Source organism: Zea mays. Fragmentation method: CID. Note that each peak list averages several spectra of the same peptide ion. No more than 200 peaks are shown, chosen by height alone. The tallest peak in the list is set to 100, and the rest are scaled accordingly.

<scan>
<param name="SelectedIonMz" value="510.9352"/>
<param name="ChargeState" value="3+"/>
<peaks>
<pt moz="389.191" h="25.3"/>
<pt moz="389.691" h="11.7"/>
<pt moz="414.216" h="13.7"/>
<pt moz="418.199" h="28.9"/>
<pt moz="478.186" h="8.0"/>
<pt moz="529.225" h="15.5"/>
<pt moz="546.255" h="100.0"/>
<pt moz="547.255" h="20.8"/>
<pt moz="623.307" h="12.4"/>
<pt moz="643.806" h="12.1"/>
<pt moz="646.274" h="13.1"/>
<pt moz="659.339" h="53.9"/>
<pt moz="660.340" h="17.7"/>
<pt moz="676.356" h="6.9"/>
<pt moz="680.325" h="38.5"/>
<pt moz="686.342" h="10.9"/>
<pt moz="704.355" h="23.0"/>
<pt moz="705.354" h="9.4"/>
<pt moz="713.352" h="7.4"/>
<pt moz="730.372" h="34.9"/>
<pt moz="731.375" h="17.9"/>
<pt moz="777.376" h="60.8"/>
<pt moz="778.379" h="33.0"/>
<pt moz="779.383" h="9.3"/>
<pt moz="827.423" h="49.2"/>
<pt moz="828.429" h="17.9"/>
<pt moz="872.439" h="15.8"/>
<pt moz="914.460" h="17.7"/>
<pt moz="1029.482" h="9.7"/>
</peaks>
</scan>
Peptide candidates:
1. LIFGADSPAIQENR | 99%
Modifications: none
Order not fixed by the main ion series: L1-A5, E12-R14
Ions assigned: 414.22 = y7++ | 418.20 = y3 | 529.23 = y4-NH3 | 546.26 = y4 | 547.26 = y4 isotope | 643.81 = y12-H2O++ | 659.34 = y5 | 660.34 = y5 isotope | 676.36 = a7 | 686.34 = b7-H2O | 704.36 = b7 | 705.35 = b7 isotope | 713.35 = y6-NH3 | 730.37 = y6 | 731.38 = y6 isotope | 827.42 = y7 | 828.43 = y7 isotope | 872.44 = b9 | 914.46 = y8 | 1029.48 = y9